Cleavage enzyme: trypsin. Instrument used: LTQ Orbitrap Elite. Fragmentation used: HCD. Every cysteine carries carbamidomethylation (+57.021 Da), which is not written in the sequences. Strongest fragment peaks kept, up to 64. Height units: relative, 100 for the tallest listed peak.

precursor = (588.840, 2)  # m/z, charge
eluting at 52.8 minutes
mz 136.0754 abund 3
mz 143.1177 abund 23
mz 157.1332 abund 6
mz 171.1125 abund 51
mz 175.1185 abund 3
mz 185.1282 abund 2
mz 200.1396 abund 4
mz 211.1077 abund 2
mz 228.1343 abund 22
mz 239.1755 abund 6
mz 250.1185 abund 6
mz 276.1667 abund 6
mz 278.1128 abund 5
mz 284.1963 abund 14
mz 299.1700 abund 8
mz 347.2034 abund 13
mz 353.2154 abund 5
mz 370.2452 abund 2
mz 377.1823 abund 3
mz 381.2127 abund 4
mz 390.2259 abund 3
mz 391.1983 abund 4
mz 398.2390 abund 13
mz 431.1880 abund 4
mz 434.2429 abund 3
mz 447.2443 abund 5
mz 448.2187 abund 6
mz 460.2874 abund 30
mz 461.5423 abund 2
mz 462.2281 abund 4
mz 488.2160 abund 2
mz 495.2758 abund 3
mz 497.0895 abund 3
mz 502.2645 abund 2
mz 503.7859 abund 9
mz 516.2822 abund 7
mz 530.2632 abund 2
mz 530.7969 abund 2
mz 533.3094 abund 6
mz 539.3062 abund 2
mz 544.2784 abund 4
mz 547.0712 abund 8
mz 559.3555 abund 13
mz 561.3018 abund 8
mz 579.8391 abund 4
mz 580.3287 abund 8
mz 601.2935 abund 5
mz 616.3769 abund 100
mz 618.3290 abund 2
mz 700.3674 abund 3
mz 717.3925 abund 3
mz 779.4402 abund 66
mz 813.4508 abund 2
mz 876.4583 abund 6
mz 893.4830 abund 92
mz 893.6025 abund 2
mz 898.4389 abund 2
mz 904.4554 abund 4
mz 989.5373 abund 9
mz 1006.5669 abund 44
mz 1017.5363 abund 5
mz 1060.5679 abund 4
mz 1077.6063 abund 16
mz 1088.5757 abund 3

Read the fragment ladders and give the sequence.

In neutral form, the 2+ precursor at m/z 588.840 has a mass of 1175.665 Da.

y series, read from the C-terminus, starting from water plus a proton (19.018):
y1 175.1185: +156.1007 = R
y2 276.1667: +101.0482 = T
y3 347.2034: +71.0367 = A
y4 460.2874: +113.0840 = L/I
y5 559.3555: +99.0681 = V
y6 616.3769: +57.0214 = G
y7 779.4402: +163.0633 = Y
y8 893.4830: +114.0428 = N
y9 1006.5669: +113.0839 = L/I
y10 1077.6063: +71.0394 = A
Last y -> MH+ (whole peptide): 99.07 = V

Starting from a proton (1.007), the b series reads from the N-terminus:
b2 171.1125: +170.1052 = tentatively A + V, or G + L/I, order unknown
b3 284.1963: +113.0838 = L/I
b4 398.2390: +114.0427 = N
b5 561.3018: +163.0628 = Y
b6 618.3290: +57.0272 = G
b7 717.3925: +99.0635 = V

With a calculated mass of 1175.666 Da, VALNYGVLATR is the matched peptide. Caveat: nothing in these steps tells L from I.

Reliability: 0.99
Fragment assignments: 136.0754 imm Y, 143.1177 a2, 157.1332 internal-AL-CO, 171.1125 b2, 175.1185 y1, 185.1282 internal-AL, 200.1396 internal-LN-CO, 228.1343 internal-LN, 250.1185 internal-NY-CO, 276.1667 y2, 278.1128 internal-NY, 284.1963 b3, 299.1700 internal-ALN, 347.2034 y3, 370.2452 a4, 381.2127 b4-NH3, 390.2259 y7++, 391.1983 internal-LNY, 398.2390 b4, 447.2443 y8++, 448.2187 internal-LNYG, 460.2874 y4, 495.2758 y9-NH3++, 503.7859 y9++, 530.7969 y10-NH3++, 533.3094 a5, 539.3062 y10++, 544.2784 b5-NH3, 559.3555 y5, 561.3018 b5, 579.8391 p-H2O++, 580.3287 p-NH3++, 601.2935 b6-NH3, 616.3769 y6, 618.3290 b6, 700.3674 b7-NH3, 717.3925 b7, 779.4402 y7, 813.4508 b8-NH3, 876.4583 y8-NH3, 893.4830 y8, 989.5373 y9-NH3, 1006.5669 y9, 1060.5679 y10-NH3, 1077.6063 y10